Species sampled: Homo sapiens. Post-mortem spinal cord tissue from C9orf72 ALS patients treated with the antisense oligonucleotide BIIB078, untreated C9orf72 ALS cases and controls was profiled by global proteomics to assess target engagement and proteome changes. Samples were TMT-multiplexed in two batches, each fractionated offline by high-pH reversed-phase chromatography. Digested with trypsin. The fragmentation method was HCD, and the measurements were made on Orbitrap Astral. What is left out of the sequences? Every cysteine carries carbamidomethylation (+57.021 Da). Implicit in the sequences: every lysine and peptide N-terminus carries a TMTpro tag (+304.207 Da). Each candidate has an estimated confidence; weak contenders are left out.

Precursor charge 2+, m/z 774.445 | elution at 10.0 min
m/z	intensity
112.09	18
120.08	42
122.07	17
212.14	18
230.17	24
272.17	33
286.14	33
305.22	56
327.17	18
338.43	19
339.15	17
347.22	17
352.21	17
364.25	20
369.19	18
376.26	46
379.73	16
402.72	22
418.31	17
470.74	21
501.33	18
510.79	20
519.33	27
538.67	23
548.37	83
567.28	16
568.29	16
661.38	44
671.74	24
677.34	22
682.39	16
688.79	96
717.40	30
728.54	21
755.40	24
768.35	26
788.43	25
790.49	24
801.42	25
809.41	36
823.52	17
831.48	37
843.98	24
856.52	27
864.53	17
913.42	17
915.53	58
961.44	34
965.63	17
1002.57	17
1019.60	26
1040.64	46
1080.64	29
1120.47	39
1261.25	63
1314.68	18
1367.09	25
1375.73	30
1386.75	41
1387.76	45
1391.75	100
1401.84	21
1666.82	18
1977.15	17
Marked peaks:
ion	m/z
y2 +PR	272.17
y6	717.40
y7 +A	788.43
b6	831.48
y3-NH3	369.19
a1	364.25
imm. R-NH3	112.09
imm. F	120.08
whole tag	305.22
Call: SPSLAAFLANPR (highly likely, 90%)
Modifications: only the fixed ones | Bonds covered: 3 of 11 | Measured neutral mass: 1546.875 Da | Residues whose order the peaks leave open: S1-A5, F7-N10, P11-R12